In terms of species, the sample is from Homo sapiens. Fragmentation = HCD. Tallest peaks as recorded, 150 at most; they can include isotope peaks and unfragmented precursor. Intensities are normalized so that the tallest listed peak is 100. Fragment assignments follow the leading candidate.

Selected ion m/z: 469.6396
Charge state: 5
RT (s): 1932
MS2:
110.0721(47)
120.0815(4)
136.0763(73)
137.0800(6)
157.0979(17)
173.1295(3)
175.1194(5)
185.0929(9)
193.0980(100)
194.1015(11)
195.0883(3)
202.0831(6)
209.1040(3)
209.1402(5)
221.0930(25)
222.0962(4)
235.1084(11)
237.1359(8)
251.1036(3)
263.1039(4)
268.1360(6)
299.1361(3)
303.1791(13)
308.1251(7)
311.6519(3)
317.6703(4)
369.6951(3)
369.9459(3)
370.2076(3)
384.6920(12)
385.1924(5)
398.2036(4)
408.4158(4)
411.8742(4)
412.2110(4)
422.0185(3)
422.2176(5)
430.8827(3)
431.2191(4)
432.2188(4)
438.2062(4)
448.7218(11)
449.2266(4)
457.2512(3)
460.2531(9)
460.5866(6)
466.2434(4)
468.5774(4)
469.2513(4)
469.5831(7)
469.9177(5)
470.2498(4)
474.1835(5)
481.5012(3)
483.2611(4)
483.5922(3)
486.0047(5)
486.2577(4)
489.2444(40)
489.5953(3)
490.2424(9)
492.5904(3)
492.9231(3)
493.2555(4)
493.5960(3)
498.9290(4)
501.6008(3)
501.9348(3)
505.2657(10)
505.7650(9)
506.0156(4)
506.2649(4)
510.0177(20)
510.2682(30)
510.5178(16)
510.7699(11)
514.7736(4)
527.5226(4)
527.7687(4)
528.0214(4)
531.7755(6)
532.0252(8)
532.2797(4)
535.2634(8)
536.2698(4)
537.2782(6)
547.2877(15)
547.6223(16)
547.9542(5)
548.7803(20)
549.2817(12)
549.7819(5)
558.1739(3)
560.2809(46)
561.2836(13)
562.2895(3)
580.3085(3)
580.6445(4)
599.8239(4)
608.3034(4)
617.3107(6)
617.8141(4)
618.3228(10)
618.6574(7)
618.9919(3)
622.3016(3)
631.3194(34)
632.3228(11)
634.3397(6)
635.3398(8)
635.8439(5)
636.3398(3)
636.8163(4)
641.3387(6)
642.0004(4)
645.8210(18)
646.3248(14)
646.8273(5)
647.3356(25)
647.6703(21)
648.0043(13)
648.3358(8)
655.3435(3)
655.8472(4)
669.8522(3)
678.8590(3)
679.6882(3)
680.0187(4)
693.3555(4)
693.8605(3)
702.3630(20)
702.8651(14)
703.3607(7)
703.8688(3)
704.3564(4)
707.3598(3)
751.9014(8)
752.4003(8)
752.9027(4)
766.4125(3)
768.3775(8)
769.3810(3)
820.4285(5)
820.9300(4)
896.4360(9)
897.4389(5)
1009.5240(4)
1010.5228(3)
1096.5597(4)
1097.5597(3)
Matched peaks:
* 110.0721 = Imm-H
* 136.0763 = Imm-Y
* 137.0800 = Imm-Y 13C
* 157.0979 = internal-SP-CO
* 175.1194 = y1
* 185.0929 = internal-SP
* 193.0980 = a2
* 194.1015 = a2 13C
* 195.0883 = internal-GH
* 202.0831 = internal-SN
* 209.1040 = internal-AH
* 209.1402 = internal-VH-CO
* 221.0930 = b2
* 222.0962 = b2 13C
* 237.1359 = internal-VH
* 251.1036 = internal-YS
* 299.1361 = internal-PSN
* 303.1791 = y3
* 308.1251 = b3
* 384.6920 = y8 2+
* 385.1924 = y8 2+ 13C
* 398.2036 = internal-PSNV
* 411.8742 = y13 3+
* 412.2110 = y13 3+ 13C
* 430.8827 = y14 3+
* 431.2191 = y14 3+ 13C
* 432.2188 = y4
* 448.7218 = y10 2+
* 449.2266 = y10 2+ 13C
* 489.2444 = y5
* 501.6008 = y16 3+
* 501.9348 = y16 3+ 13C
* 505.2657 = y11 2+
* 505.7650 = y11 2+ 13C
* 506.2649 = y11 2+ 13C2
* 527.7687 = b10 2+
* 535.2634 = internal-PSNVH
* 536.2698 = internal-PSNVH 13C
* 547.2877 = y17 3+
* 547.6223 = y17 3+ 13C
* 547.9542 = y17 3+ 13C2
* 548.7803 = y12 2+
* 549.2817 = y12 2+ 13C
* 549.7819 = y12 2+ 13C2
* 560.2809 = y6
* 561.2836 = y6 13C
* 562.2895 = y6 13C2
* 580.3085 = y18 3+
* 580.6445 = y18 3+ 13C
* 608.3034 = y13-H2O 2+
* 617.3107 = y13 2+
* 617.8141 = y13 2+ 13C
* 618.3228 = y19 3+
* 618.6574 = y19 3+ 13C
* 618.9919 = y19 3+ 13C2
* 631.3194 = y7
* 632.3228 = y7 13C
* 636.8163 = y14-H2O 2+
* 645.8210 = y14 2+
* 646.3248 = y14 2+ 13C
* 646.8273 = y14 2+ 13C2
* 647.3356 = y20 3+
* 647.6703 = y20 3+ 13C
* 648.0043 = y20 3+ 13C2
* 648.3358 = y20 3+ 13C3
* 693.3555 = y15-H2O 2+
* 693.8605 = y15-H2O 2+ 13C
* 702.3630 = y15 2+
* 702.8651 = y15 2+ 13C
* 703.3607 = y15 2+ 13C2
* 703.8688 = y15 2+ 13C3
* 751.9014 = y16 2+
* 752.4003 = y16 2+ 13C
* 752.9027 = y16 2+ 13C2
* 768.3775 = y8
* 769.3810 = y8 13C
* 820.4285 = y17 2+
* 820.9300 = y17 2+ 13C
* 896.4360 = y10
* 897.4389 = y10 13C
* 1009.5240 = y11
* 1010.5228 = y11 13C
* 1096.5597 = y12
* 1097.5597 = y12 13C
Assignment: GYSPSNVHVIGHSLGAHAAGEAGR, 0.99
Mods: none; Molecular formula: C100H154N34O32; Explained intensity: 73%; Backbone bonds with an ion: 20 of 23; From protein: Pancreatic triacylglycerol lipase (PNLIP, P16233); Protein's organism: Homo sapiens; Measured neutral mass: 2343.162 Da; Stretches of unproven order: G1-Y2, G15-A16, A22-G23